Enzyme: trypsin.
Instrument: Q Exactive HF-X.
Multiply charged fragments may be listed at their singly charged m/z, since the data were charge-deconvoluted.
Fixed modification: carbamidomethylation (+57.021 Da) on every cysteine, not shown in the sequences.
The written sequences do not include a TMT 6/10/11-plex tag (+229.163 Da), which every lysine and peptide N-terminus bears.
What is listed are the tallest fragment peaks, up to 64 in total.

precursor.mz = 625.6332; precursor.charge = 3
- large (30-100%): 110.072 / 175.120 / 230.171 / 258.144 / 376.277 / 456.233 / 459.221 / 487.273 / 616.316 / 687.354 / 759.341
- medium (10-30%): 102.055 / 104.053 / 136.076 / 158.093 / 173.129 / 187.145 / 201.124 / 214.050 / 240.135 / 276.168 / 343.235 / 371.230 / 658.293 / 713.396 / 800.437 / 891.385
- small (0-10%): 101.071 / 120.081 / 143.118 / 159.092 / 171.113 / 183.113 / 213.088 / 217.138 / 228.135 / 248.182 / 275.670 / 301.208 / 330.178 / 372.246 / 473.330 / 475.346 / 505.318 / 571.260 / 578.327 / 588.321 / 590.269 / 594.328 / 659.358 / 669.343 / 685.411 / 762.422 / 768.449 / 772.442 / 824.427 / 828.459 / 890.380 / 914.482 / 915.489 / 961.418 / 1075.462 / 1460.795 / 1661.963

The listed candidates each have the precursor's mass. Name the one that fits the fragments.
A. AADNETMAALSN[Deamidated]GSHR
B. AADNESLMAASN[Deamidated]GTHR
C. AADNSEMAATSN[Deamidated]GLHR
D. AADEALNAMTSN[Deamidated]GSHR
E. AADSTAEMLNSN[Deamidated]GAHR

D fits best.

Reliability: 0.99
Ion assignments: 175.120 y1, 456.233 y4, 571.260 y5, 658.293 y6, 759.341 y7, 890.380 y8, 961.418 y9, 1075.462 y10, 301.208 b1, 372.246 b2, 487.273 b3, 616.316 b4, 687.354 b5, 800.437 b6, 914.482 b7, 158.093 y1-NH3, 669.343 b5-H2O, 588.321 a4, 659.358 a5, 772.442 a6, 228.135 int LN, 102.055 Imm-E, 104.053 Imm-M, 110.072 Imm-H, 230.171 tag ion